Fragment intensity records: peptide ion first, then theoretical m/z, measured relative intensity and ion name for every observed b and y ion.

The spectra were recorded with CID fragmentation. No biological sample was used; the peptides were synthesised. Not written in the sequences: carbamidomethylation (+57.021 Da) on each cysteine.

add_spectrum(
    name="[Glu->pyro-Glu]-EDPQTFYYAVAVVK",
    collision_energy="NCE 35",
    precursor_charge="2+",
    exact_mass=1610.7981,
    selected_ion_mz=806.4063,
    Mz=[246.181, 324.119, 345.250, 375.231, 416.287, 452.178, 456.763, 515.355, 530.297, 553.225, 580.821, 586.392, 693.377, 700.294, 749.456, 750.890, 863.357, 912.519, 1026.420, 1059.587, 1097.457, 1160.635, 1196.526, 1267.563, 1366.631, 1465.700],
    intensity=[20, 20, 70, 30, 180, 60, 10, 50, 20, 120, 10, 110, 280, 140, 320, 140, 200, 1000, 60, 220, 80, 70, 180, 90, 100, 160],
    label=["y2+", "b3+", "y3+", "y7++", "y4+", "b4+", "y8++", "y5+", "y9++", "b5+", "y10++", "y6+", "y12++", "b6+", "y7+", "y13++", "b7+", "y8+", "b8+", "y9+", "b9+", "y10+", "b10+", "b11+", "b12+", "b13+"]
)

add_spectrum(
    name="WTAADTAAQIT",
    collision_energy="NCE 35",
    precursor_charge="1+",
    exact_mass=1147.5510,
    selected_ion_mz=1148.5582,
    Mz=[430.208, 545.235, 604.330, 646.283, 717.320, 788.357, 790.394, 861.431, 916.416, 1029.500],
    intensity=[10, 30, 10, 20, 80, 130, 10, 20, 400, 1000],
    label=["b4+", "b5+", "y6+", "b6+", "b7+", "b8+", "y8+", "y9+", "b9+", "b10+"]
)

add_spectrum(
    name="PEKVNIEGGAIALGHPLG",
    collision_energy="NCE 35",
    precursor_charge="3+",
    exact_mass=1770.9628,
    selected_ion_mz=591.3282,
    Mz=[189.123, 227.103, 240.632, 284.658, 286.176, 297.174, 332.692, 341.200, 355.198, 389.235, 405.721, 423.235, 424.753, 434.232, 453.264, 454.266, 462.743, 480.257, 481.775, 498.261, 546.296, 554.803, 568.309, 602.838, 646.864, 664.378, 675.375, 681.393, 709.394, 743.904, 773.441, 777.462, 792.431, 810.436, 837.962, 848.499, 867.457, 905.520, 924.479, 962.542, 995.516, 1091.584, 1108.600, 1179.637],
    intensity=[10, 30, 10, 10, 210, 40, 30, 30, 80, 60, 150, 70, 40, 70, 30, 50, 40, 580, 70, 310, 180, 420, 170, 20, 180, 1000, 70, 190, 40, 600, 130, 270, 100, 110, 50, 80, 40, 50, 40, 150, 180, 20, 20, 20],
    label=["y2+", "b2+", "y5++", "b5++", "y3+", "y6++", "y7++", "b6++", "b3+", "y8++", "b7++", "y4+", "y9++", "b8++", "y10++", "b4+", "b9++", "y5+", "y11++", "b10++", "y12++", "b11++", "b5+", "y13++", "b13++", "y7+", "b14++", "b6+", "y15++", "b15++", "y16++", "y8+", "b16++", "b7+", "y17++", "y9+", "b8+", "y10+", "b9+", "y11+", "b10+", "y12+", "b11+", "b12+"]
)

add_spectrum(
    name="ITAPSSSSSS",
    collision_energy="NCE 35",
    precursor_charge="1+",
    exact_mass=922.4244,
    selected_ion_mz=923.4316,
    Mz=[454.178, 541.210, 557.293, 638.263, 644.325, 709.300, 731.357, 810.348, 818.389],
    intensity=[20, 20, 40, 1000, 50, 360, 60, 30, 340],
    label=["y5+", "y6+", "b6+", "y7+", "b7+", "y8+", "b8+", "y9+", "b9+"]
)

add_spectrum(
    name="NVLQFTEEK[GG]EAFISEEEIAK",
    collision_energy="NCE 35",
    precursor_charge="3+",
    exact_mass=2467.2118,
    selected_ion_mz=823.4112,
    Mz=[327.203, 331.234, 455.261, 460.277, 533.277, 568.795, 589.319, 602.330, 633.317, 666.825, 702.344, 703.377, 718.362, 754.386, 775.878, 805.394, 832.420, 875.936, 883.428, 918.478, 933.952, 940.457, 961.463, 1004.979, 1007.486, 1065.546, 1069.500, 1071.516, 1126.042, 1136.583, 1161.560, 1177.592, 1203.600, 1265.626, 1332.643, 1403.680, 1550.749, 1663.833],
    intensity=[140, 40, 80, 90, 40, 20, 150, 180, 10, 50, 190, 190, 310, 80, 240, 1000, 130, 170, 80, 470, 320, 30, 100, 160, 720, 320, 70, 260, 150, 90, 160, 20, 30, 40, 20, 50, 20, 20],
    label=["b3+", "y3+", "b4+", "y4+", "y9++", "y10++", "y5+", "b5+", "y11++", "b10++", "b11++", "b6+", "y6+", "y12++", "b12++", "y7+", "b7+", "b14++", "y14++", "y8+", "y15++", "b15++", "b8+", "b16++", "y16++", "y9+", "b17++", "y17++", "b18++", "y10+", "b19++", "y19++", "b9+", "y11+", "b10+", "b11+", "b12+", "b13+"]
)

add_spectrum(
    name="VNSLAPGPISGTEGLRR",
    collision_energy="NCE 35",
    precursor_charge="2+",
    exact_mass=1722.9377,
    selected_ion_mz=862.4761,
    Mz=[301.151, 331.220, 414.235, 438.238, 444.304, 485.272, 501.326, 543.307, 571.817, 582.325, 620.344, 630.368, 639.346, 655.862, 712.404, 731.416, 736.399, 755.920, 775.420, 788.437, 812.942, 849.483, 875.469, 988.553, 993.536, 1085.606, 1142.628, 1223.627, 1239.680, 1310.718, 1549.833],
    intensity=[43, 71, 43, 14, 29, 71, 414, 100, 86, 57, 1000, 14, 57, 386, 243, 71, 29, 357, 57, 71, 171, 43, 71, 14, 14, 57, 71, 657, 428, 57, 314],
    label=["b3+", "y2+", "b4+", "y8++", "y3+", "b5+", "y4+", "y10++", "y11++", "b6+", "y12++", "y5+", "b7+", "y13++", "y14++", "y6+", "b8+", "y15++", "b16++", "y7+", "y16++", "b9+", "y8+", "y9+", "b11+", "y10+", "y11+", "b13+", "y12+", "y13+", "b16+"]
)

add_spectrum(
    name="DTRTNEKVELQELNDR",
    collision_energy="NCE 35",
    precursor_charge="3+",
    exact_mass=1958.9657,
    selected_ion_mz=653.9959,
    Mz=[290.146, 373.183, 404.189, 423.209, 472.743, 474.231, 517.273, 537.265, 558.288, 588.274, 593.807, 622.336, 646.315, 717.316, 722.357, 774.374, 778.899, 794.402, 835.921, 845.411, 887.458, 893.434, 944.480, 1016.501, 1073.522, 1115.569, 1186.606],
    intensity=[59, 118, 235, 59, 529, 59, 529, 353, 118, 176, 353, 235, 765, 529, 118, 1000, 118, 59, 176, 471, 765, 706, 118, 706, 59, 176, 59],
    label=["y2+", "b3+", "y3+", "b7++", "b8++", "b4+", "y4+", "b9++", "y9++", "b5+", "b10++", "y10++", "y5+", "b6+", "b12++", "y6+", "b13++", "y13++", "b14++", "b7+", "y7+", "b15++", "b8+", "y8+", "b9+", "y9+", "b10+"]
)